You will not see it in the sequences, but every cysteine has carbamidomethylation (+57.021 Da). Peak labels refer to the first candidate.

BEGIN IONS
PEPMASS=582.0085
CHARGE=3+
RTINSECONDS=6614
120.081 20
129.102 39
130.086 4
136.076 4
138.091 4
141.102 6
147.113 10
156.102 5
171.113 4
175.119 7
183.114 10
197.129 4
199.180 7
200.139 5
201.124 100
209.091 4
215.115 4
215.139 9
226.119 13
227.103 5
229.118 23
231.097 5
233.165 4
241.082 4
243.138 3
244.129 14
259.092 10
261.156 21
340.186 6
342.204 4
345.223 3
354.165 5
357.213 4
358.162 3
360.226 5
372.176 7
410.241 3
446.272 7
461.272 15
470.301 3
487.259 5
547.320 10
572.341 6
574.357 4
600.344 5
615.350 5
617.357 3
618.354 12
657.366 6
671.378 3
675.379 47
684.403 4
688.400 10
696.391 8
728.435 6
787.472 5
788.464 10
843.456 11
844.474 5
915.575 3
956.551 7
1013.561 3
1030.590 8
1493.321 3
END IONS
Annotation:
| m/z | ion |
|---|---|
| 175.119 | y1 |
| 345.223 | y3 |
| 446.272 | y4 |
| 547.320 | y5 |
| 618.354 | y6 |
| 675.379 | y7 |
| 788.464 | y8 |
| 229.118 | b2 |
| 357.213 | b3 |
| 696.391 | b6 |
| 843.456 | b7 |
| 956.551 | b8 |
| 215.115 | y2-NH3 |
| 600.344 | y6-H2O |
| 657.366 | y7-H2O |
| 340.186 | b3-NH3 |
| 201.124 | a2 |
| 171.113 | internal IG |
| 197.129 | internal TL-H2O |
| 209.091 | internal PE-H2O |
| 215.139 | internal TL |
| 227.103 | internal PE |
| 487.259 | internal PEIF |
| 120.081 | imm(F) |
Potential peptides: {"DIKPEIFLIGATTLGR": 0.90}
Mods: none
Formula: C80H134N20O23
Theoretical neutral mass: 1742.9931 Da
Precursor mass error: +6.1 ppm
Intensity explained: 53%
Cleavages seen: 11 of 15
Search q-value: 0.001
Neutral mass: 1743.004 Da
Order not shown by the fragments: D1-I2, P4-I6, L14-G15

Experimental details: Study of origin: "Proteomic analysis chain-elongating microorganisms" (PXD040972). Sample details: organism: Clostridium kluyveri-dominated enrichment culture; material: cell pellet; medium: mineral medium. Cleaved with trypsin. The fragmentation method was HCD, and the measurements were made on Q Exactive.